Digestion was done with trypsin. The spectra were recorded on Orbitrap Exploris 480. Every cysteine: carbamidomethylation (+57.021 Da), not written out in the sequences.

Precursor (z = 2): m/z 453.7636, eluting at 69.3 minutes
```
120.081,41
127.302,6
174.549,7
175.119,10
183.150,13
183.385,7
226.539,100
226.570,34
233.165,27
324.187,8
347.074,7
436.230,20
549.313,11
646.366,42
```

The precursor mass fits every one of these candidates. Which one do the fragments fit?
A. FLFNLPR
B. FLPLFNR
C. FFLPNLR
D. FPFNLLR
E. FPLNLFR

Answer: B
Ion matches (b and y): 2 for A, 4 for B, 1 for C, 1 for D and 2 for E.

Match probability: 0.99
Peak labels:
* 175.119 = y1
* 436.230 = y3
* 549.313 = y4
* 646.366 = y5
* 233.165 = a2
* 120.081 = imm F